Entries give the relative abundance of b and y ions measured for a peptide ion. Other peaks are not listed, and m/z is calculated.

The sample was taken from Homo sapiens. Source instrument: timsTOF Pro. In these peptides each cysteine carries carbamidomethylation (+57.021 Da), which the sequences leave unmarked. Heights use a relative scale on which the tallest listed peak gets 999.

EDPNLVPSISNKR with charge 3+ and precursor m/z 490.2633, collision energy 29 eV
401.233 999 <y7++>; 450.767 293 <y8++>; 456.173 442 <b4>
504.289 457 <y4>; 569.257 514 <b5>; 704.405 549 <y6>
801.458 500 <y7>; 900.526 378 <y8>

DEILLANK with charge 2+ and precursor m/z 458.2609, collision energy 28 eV
245.077 999 <b2>; 332.193 953 <y3>; 445.277 605 <y4>
558.361 752 <y5>; 584.329 623 <b5>; 671.445 990 <y6>

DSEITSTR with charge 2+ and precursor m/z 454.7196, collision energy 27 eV
332.109 315 <b3>; 363.199 382 <y3>; 464.246 999 <y4>
577.330 811 <y5>; 706.373 610 <y6>

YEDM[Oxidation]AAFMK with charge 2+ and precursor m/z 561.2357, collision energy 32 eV
293.113 221 <b2>; 425.222 610 <y3>; 496.259 999 <y4>
567.296 313 <y5>; 626.213 549 <b5>; 697.250 389 <b6>
714.331 770 <y6>; 829.358 732 <y7>; 958.401 496 <y8>

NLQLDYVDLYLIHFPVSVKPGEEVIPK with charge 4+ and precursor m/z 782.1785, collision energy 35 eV
356.193 329 <b3>; 469.277 342 <b4>; 591.840 574 <y11++>
641.374 294 <y12++>; 763.435 408 <y14++>; 831.964 399 <y15++>
846.436 337 <b7>; 868.477 473 <y8>; 874.456 999 <b14++>
945.048 346 <y17++>; 996.572 359 <y9>; 1026.580 500 <y18++>
1083.122 486 <y19++>; 1182.673 408 <y11>; 1271.701 259 <y22++>
1329.215 491 <y23++>

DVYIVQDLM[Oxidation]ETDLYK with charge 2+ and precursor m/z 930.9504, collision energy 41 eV
310.176 642 <y2>; 378.166 642 <b3>; 423.260 999 <y3>
491.250 708 <b4>; 538.287 721 <y4>; 590.318 457 <b5>
639.335 562 <y5>; 718.377 218 <b6>; 768.377 695 <y6>
833.404 443 <b7>; 915.413 457 <y7>; 1028.497 179 <y8>
1143.524 880 <y9>; 1271.582 390 <y10>; 1370.651 516 <y11>

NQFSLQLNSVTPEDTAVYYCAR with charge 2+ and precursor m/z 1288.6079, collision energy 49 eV
569.250 930 <y4>; 590.293 979 <b5>; 718.352 480 <b6>
732.313 666 <y5>; 831.382 656 <y6>; 831.436 548 <b7>
902.419 940 <y7>; 945.479 685 <b8>; 1032.511 441 <b9>
1131.579 754 <b10>; 1232.627 999 <b11>; 1344.589 548 <y11>
1445.637 696 <y12>; 1631.737 490 <y14>

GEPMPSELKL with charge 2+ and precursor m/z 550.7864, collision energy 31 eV
260.197 313 <y2>; 284.124 595 <b3>; 373.281 398 <y3>
589.356 956 <y5>; 686.408 999 <y6>; 728.292 386 <b7>
817.449 809 <y7>; 914.502 588 <y8>

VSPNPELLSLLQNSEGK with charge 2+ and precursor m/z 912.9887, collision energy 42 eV
333.177 431 <y3>; 398.203 346 <b4>; 420.209 541 <y4>
495.256 266 <b5>; 534.252 315 <y5>; 624.299 360 <b6>
662.310 537 <y6>; 737.383 546 <b7>; 775.394 790 <y7>
850.467 608 <b8>; 888.479 670 <y8>; 937.499 178 <b9>
975.511 999 <y9>; 1050.583 302 <b10>; 1088.595 395 <y10>
1163.667 146 <b11>; 1201.679 471 <y11>; 1291.726 355 <b12>
1330.721 49 <y12>; 1427.774 195 <y13>; 1541.817 124 <y14>

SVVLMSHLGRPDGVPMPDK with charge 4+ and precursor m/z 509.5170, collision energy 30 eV
262.140 454 <y2>; 286.176 368 <b3>; 359.193 999 <y3>
490.233 285 <y4>; 587.286 176 <y5>; 589.329 192 <b11++>
641.335 466 <y12++>; 686.354 214 <y6>; 709.864 214 <y13++>
743.376 330 <y7>; 753.380 278 <y14++>; 773.414 199 <b15++>
818.900 447 <y15++>; 955.455 41 <y9>; 1281.662 188 <y12>

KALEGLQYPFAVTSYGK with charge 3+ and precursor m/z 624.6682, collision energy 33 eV
442.266 541 <b4>; 454.230 631 <y4>; 485.256 999 <y9++>
499.287 743 <b5>; 555.277 338 <y5>; 566.787 834 <y10++>
612.372 646 <b6>; 654.346 593 <y6>; 659.364 421 <b12++>
725.383 984 <y7>; 740.430 466 <b7>; 753.404 729 <b14++>
780.391 946 <y14++>; 872.451 180 <y8>; 903.493 225 <b8>
969.504 383 <y9>; 1132.567 796 <y10>